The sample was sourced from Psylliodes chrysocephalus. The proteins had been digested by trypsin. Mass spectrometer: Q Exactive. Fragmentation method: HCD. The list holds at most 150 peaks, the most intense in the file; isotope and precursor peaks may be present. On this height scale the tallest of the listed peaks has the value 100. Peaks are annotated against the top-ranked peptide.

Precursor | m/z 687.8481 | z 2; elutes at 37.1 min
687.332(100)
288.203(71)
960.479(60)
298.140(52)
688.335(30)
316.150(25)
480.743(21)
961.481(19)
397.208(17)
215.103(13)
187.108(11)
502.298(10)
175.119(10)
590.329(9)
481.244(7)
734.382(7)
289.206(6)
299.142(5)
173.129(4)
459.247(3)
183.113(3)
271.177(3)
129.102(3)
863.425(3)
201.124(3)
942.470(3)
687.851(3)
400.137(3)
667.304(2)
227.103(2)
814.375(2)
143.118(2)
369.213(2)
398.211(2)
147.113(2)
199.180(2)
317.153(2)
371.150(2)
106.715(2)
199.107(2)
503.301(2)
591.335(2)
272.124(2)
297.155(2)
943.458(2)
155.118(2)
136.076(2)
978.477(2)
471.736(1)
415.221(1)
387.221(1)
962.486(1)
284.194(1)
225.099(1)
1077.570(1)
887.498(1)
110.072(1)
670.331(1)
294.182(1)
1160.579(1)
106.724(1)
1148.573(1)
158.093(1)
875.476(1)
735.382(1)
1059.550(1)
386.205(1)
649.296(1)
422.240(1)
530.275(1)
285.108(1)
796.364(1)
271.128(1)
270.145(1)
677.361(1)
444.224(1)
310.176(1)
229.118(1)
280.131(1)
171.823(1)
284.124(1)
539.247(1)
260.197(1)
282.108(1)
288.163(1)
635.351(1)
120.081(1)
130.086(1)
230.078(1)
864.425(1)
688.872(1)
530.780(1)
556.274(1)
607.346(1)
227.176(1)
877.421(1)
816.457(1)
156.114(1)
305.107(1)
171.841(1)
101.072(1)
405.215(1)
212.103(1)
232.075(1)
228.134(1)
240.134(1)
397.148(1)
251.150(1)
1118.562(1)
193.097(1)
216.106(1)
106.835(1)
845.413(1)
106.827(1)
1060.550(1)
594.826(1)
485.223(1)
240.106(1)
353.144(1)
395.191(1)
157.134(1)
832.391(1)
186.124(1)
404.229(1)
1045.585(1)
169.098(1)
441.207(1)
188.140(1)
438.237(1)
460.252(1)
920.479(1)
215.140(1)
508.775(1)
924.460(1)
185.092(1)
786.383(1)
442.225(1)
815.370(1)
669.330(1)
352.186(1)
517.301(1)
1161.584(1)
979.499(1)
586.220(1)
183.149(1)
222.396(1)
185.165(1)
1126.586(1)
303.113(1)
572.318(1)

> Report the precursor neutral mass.
1373.682 Da = 2 × (m/z − 1.00728).

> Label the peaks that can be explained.
| m/z | ion |
|---|---|
| 147.113 | y1 |
| 294.182 | y2 |
| 422.240 | y3 |
| 590.329 | y5 |
| 677.361 | y6 |
| 734.382 | y7 |
| 863.425 | y8 |
| 960.479 | y9 |
| 480.743 | y9^2 |
| 1059.550 | y10 |
| 530.275 | y10^2 |
| 215.103 | b2 |
| 316.150 | b3 |
| 415.221 | b4 |
| 129.102 | y1-H2O |
| 130.086 | y1-NH3 |
| 404.229 | y3-H2O |
| 405.215 | y3-NH3 |
| 845.413 | y8-H2O |
| 942.470 | y9-H2O |
| 943.458 | y9-NH3 |
| 471.736 | y9-H2O^2 |
| 298.140 | b3-H2O |
| 397.208 | b4-H2O |
| 187.108 | a2 |
| 387.221 | a4 |
| 687.851 | precursor^2 |
| 169.098 | internal-PA |
| 173.129 | internal-VT-CO |
| 183.113 | internal-VT-H2O |
| 185.092 | internal-SP |
| 199.107 | internal-PE-CO |
| 201.124 | internal-VT |
| 227.103 | internal-PE |
| 284.124 | internal-PEG |
| 297.155 | internal-PAQ |
| 444.224 | internal-PAQF |
| 539.247 | internal-PEGSPA |
| 101.072 | immonium Q |
| 120.081 | immonium F |
| 216.106 | b2 13C |
| 299.142 | b3-H2O 13C |
| 317.153 | b3 13C |
| 398.211 | b4-H2O 13C |
| 481.244 | y9^2 13C |
| 530.780 | y10^2 13C |
| 591.335 | y5 13C |
| 735.382 | y7 13C |
| 864.425 | y8 13C |
| 961.481 | y9 13C |
| 962.486 | y9 13C2 |
| 1060.550 | y10 13C |

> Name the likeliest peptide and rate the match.
DVTVPEGSPAQFK [99%]

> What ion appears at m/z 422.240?
m/z 422.240 is y3: the last 3 residues (QFK), charge 1+.

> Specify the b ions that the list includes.
b2, b3 and b4.

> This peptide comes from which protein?
Titin (PSYICH_LOCUS13344, A0A9P0D1M7), residues 4733 to 4745.

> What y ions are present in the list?
y1, y2, y3, y5, y6, y7, y8, y9 and y10.